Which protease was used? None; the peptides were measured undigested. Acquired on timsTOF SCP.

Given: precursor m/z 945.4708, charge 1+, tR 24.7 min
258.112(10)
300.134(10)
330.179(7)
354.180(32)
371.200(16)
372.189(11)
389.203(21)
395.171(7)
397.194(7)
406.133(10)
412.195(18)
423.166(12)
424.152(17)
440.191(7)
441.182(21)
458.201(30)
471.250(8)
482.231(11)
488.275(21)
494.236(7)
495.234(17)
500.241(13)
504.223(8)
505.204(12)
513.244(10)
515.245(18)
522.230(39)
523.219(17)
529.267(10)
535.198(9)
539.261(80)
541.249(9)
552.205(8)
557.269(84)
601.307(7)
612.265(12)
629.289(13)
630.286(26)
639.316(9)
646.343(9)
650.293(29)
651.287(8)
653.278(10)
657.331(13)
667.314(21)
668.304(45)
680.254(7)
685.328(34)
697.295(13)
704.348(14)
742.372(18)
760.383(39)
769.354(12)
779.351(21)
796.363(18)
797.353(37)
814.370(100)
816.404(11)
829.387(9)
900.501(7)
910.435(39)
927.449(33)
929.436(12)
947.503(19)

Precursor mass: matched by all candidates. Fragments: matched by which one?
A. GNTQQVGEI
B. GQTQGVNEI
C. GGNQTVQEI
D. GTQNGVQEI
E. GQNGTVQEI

It is E, GQNGTVQEI. Matched b and y ions per candidate: 2 for A, 3 for B, 6 for C, 6 for D and 9 for E.

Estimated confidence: 99%
Assigned peaks: 258.112 -> int QE, 300.134 -> b3+, 372.189 -> int NGTV, 389.203 -> y3+, 440.191 -> b5-H2O+, 458.201 -> b5+, 471.250 -> y4-NH3+, 488.275 -> y4+, 529.267 -> a6+, 539.261 -> b6-H2O+, 557.269 -> b6+, 646.343 -> y6+, 657.331 -> a7+, 667.314 -> b7-H2O+, 668.304 -> b7-NH3+, 685.328 -> b7+, 742.372 -> y7-H2O+, 760.383 -> y7+, 796.363 -> b8-H2O+, 814.370 -> b8+, 927.449 -> parent-H2O+